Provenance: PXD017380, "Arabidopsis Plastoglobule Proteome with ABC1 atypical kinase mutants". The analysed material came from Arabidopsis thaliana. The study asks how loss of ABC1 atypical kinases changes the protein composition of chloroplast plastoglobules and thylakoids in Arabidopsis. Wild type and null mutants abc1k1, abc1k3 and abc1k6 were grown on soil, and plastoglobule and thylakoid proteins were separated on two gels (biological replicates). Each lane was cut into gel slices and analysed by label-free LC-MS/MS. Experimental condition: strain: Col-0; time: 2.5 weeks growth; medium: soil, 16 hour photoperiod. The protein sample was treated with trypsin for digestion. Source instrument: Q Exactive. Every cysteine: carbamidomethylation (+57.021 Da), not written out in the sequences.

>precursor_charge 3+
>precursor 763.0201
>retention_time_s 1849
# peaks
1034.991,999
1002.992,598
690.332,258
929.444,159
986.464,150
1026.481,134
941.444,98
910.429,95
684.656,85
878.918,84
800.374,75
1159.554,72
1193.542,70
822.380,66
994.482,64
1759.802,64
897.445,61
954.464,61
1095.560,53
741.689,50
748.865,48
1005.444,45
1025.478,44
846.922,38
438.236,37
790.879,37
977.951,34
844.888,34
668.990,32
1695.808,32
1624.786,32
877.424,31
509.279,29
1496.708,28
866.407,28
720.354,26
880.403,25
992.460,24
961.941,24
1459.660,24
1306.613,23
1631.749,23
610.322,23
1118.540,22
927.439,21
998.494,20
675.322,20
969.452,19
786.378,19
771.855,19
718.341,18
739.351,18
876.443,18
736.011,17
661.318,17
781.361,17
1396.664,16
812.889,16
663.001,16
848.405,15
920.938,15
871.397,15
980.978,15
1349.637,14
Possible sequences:
1) AM[Oxidation]PNTLM[Oxidation]FRPADGNETAGAYK (prob. 0.99)
Elemental formula: C97H151N27O33S2; Theoretical neutral mass: 2286.0409 Da; Precursor mass error: -1.1 ppm; Matched intensity: 70%; Cleavages seen: 13 of 20; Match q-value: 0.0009; Neutral mass: 2286.038 Da
Interpreted peaks: 438.236 -> y4, 509.279 -> y5, 610.322 -> y6, 739.351 -> y7, 910.429 -> y9, 1193.542 -> y12, 1349.637 -> y13, 675.322 -> y13²⁺, 1496.708 -> y14, 748.865 -> y14²⁺, 822.380 -> y15²⁺, 878.918 -> y16²⁺, 929.444 -> y17²⁺, 986.464 -> y18²⁺, 1034.991 -> y19²⁺, 690.332 -> y19³⁺, 846.922 -> y16-CH4SO²⁺, 897.445 -> y17-CH4SO²⁺, 920.938 -> y17-NH3²⁺, 954.464 -> y18-CH4SO²⁺, 977.951 -> y18-NH3²⁺, 1002.992 -> y19-CH4SO²⁺, 1026.481 -> y19-NH3²⁺, 741.689 -> parent-CH4SO³⁺